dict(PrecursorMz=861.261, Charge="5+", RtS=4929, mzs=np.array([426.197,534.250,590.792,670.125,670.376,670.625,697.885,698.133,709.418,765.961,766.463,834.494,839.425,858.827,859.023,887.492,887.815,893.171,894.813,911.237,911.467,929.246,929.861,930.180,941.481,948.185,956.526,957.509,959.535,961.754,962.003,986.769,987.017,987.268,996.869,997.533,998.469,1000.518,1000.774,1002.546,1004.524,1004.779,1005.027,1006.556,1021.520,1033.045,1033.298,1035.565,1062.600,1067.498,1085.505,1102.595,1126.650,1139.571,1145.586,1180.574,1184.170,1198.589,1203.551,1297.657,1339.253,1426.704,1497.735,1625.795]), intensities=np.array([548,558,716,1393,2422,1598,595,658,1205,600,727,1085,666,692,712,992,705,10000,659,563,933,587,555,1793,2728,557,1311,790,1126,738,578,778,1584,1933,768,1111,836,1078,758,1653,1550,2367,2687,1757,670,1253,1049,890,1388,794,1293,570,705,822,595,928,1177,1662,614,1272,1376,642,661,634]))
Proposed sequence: SSLATMAHAQSLVEAQPNVDKLVEDHLAVQSLIRAYQIR
How sure: high
PTMs: none; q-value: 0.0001; Organism: Mus musculus; Observed mass: 4301.269 Da
Marked peaks: int. EAQP at 426.197; b11-H2O++ at 534.250; b12-H2O++ at 590.792; y12++ at 709.418; y13++ at 765.961; y13++ M+1 at 766.463; y14++ at 834.494; y23+++ at 893.171; y16++ at 956.526; y25+++ at 959.535; b10+ at 998.469; y26+++ at 1002.546; y27+++ at 1035.565; y18++ at 1062.600; b11-H2O+ at 1067.498; b11+ at 1085.505; y19++ at 1126.650; b12-H2O+ at 1180.574; y20++ at 1184.170; b12+ at 1198.589; b13+ at 1297.657; y23++ at 1339.253; b14+ at 1426.704; b15+ at 1497.735; b16+ at 1625.795

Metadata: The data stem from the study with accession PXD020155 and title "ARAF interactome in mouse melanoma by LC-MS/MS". Organism: Mus musculus. Experimental condition: strain: NRAS-mutated mouse melanoma cells; material: cultured melanoma cells; medium: HAM F-12 with 10% fetal bovine serum; extract: anti-ARAF immunoprecipitation, on-bead tryptic digest. The enzyme used for digestion was trypsin. Spectra were recorded on Q Exactive HF-X using HCD fragmentation.